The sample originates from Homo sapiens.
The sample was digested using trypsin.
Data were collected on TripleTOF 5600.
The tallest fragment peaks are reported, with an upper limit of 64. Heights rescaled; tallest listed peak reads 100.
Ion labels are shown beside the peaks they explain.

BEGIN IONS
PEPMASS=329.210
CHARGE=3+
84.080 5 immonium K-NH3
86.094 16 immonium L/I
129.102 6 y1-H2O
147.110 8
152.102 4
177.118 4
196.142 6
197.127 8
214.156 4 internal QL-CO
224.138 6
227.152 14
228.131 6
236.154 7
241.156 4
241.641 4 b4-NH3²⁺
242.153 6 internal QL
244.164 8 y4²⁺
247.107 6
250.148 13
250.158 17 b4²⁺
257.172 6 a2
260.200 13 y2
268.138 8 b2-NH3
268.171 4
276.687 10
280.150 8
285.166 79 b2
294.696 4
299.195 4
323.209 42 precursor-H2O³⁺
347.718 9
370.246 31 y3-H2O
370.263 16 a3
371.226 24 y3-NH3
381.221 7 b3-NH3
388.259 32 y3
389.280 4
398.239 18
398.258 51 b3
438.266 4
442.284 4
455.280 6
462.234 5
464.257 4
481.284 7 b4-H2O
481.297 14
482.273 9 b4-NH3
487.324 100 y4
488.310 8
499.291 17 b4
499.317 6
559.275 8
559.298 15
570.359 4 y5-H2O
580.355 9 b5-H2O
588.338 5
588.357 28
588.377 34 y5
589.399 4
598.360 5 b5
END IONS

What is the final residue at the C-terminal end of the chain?
K (lysine).

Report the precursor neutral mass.
984.608 Da, which is the difference m/z − 1.00728 multiplied by 3.

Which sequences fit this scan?
RQLTVQLK
Confidence: 95%

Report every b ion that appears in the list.
b2, b3, b4 and b5.

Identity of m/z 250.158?
The ion observed at m/z 250.158 is b4²⁺. It represents the first 4 residues (RQLT), charge 2+.

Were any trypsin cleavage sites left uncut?
The enzyme failed to cut after R1, giving a count of 1.